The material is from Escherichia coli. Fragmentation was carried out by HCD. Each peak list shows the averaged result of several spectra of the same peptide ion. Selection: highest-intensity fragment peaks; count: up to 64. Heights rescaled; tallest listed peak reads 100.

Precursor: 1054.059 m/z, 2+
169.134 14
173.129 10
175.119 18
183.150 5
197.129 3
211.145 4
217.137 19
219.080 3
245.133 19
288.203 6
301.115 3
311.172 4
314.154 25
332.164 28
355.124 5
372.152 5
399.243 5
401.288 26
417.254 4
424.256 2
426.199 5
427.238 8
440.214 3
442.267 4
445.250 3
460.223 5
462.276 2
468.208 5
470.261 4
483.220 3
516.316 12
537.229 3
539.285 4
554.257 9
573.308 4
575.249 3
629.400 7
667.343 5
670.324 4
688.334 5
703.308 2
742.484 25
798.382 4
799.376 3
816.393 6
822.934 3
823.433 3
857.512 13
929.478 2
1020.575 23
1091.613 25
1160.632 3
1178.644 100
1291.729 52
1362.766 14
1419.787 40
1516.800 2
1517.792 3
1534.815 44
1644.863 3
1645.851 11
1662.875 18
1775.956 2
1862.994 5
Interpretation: LMSLQDGAISAYDLLDLLR (confident, 99%)
Modified residues: none; Monoisotopic mass: 2106.1031 Da; Protein: Zinc uptake regulation protein (zur, P0AC51); Protein's organism: Escherichia coli
Peak identities: 175.12 is y1; 217.14 is a2; 219.08 is int. MS; 245.13 is b2; 288.20 is y2; 301.12 is int. QDG; 314.15 is b3-H2O; 332.16 is b3; 372.15 is int. QDGA; 401.29 is y3; 417.25 is a4; 427.24 is b4-H2O; 445.25 is b4; 460.22 is int. MSLQ; 516.32 is y4; 573.31 is b5; 629.40 is y5; 670.32 is b6-H2O; 688.33 is b6; 742.48 is y6; 798.38 is b8-H2O; 799.38 is b8-H2O isotope; 816.39 is b8; 822.93 is y15-H2O 2+; 823.43 is y15-NH3 2+; 857.51 is y7; 929.48 is b9; 1020.58 is y8; 1091.61 is y9; 1160.63 is y10-H2O; 1178.64 is y10; 1291.73 is y11; 1362.77 is y12; 1419.79 is y13; 1516.80 is y14-H2O; 1517.79 is y14-NH3; 1534.82 is y14; 1644.86 is y15-H2O; 1645.85 is y15-NH3; 1662.88 is y15; 1775.96 is y16; 1862.99 is y17